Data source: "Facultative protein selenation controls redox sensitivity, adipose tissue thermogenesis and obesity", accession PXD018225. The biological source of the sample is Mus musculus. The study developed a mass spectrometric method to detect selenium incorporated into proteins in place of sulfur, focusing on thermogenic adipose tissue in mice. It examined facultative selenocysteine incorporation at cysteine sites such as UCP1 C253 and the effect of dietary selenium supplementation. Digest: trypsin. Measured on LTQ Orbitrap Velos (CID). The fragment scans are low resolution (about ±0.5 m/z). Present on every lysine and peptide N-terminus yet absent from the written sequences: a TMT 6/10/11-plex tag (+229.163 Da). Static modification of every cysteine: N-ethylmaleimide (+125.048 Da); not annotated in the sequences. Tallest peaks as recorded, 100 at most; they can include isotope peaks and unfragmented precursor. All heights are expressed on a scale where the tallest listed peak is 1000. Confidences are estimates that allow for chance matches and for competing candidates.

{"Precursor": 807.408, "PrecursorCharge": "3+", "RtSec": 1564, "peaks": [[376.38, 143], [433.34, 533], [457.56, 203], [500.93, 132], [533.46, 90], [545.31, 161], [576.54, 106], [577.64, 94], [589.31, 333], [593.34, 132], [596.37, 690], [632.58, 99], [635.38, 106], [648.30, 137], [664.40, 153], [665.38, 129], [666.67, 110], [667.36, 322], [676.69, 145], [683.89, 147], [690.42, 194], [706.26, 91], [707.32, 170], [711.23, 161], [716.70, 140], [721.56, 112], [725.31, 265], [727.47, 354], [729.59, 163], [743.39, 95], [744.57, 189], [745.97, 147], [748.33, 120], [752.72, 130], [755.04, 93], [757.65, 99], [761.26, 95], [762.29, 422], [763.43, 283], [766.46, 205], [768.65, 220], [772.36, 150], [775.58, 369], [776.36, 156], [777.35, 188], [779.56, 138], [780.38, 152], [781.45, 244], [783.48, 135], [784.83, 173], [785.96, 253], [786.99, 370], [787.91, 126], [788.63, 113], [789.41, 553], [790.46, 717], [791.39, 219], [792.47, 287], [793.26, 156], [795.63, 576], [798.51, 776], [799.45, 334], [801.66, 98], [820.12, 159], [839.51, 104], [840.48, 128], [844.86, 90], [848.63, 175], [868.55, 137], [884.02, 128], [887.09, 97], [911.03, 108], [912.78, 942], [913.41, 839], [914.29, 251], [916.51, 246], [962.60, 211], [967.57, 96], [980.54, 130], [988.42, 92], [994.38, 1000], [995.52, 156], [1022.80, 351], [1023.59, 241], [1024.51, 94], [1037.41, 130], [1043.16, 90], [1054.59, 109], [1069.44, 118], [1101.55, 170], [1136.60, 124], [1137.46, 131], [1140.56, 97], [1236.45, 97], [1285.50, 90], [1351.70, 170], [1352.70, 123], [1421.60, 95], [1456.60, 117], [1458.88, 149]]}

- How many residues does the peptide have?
  Number of residues: 18.

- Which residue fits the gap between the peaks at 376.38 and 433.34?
  Peak-to-peak difference 56.96; matches glycine (G), residue mass 57.02.

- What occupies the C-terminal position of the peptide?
  K = lysine.

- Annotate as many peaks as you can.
  376.38 is y1+ | 433.34 is y2+ | 589.31 is b4+ | 596.37 is y3+ | 667.36 is b11-H2O++ | 725.31 is y4+ | 775.58 is b13-H2O++ | 801.66 is p-H2O+++ | 848.63 is b14++ | 912.78 is b15++ | 916.51 is y14++ | 980.54 is y15++ | 994.38 is b16++ | 1022.80 is b17++ | 1069.44 is y7+ | 1101.55 is b9+ | 1351.70 is b11+ | 1352.70 is b11+ isotope

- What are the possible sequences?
  GSSQPNLSTSYSEQEYGK - 0.99

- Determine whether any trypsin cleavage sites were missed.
  No missed cleavages.

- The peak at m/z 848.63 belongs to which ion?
  It is b14++ at m/z 848.63: the first 14 residues (GSSQPNLSTSYSEQ), charge 2+.

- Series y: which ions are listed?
  y1, y2, y3, y4, y7, y14 and y15.